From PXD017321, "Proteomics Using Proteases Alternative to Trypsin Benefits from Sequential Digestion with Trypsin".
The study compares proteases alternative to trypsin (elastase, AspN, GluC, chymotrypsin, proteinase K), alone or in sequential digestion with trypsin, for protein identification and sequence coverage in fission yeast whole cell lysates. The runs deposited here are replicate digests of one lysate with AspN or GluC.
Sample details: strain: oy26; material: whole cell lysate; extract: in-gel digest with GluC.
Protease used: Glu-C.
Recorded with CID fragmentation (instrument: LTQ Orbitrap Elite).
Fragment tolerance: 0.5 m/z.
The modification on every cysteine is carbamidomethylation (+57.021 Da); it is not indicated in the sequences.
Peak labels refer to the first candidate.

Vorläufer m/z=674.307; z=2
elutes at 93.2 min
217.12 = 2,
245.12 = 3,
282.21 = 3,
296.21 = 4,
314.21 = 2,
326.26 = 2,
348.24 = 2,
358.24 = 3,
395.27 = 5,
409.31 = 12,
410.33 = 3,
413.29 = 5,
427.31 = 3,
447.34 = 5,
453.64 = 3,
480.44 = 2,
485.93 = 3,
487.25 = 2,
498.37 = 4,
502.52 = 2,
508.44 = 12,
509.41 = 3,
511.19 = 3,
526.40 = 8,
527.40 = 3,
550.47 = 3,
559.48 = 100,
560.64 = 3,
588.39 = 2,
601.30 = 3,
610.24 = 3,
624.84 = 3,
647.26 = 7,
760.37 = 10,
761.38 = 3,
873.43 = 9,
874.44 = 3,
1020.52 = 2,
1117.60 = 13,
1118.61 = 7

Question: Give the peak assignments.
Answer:
487.25: y4
647.26: y5 +C
760.37: y6 +L
873.43: y7 +I
1020.52: y8 +F
1117.60: y9 +P
559.48: y9²⁺
624.84: y10²⁺ +M
588.39: b5
245.12: y2-H2O
447.34: a4
761.38: y6 M+1
874.44: y7 M+1
1118.61: y9 M+1

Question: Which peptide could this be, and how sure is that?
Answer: VMPFILCSHDE (prob. 99%)

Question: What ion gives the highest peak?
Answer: m/z 559.48 represents y9²⁺, namely the last 9 residues (PFILCSHDE), charge 2+.

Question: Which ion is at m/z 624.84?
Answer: Peak m/z 624.84 -> y10²⁺: the last 10 residues (MPFILCSHDE), charge 2+.

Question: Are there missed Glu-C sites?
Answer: Missed cleavages: none.

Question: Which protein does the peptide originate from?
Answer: Phenylalanine--tRNA ligase beta subunit (frs1, O42849), residues 402 to 412.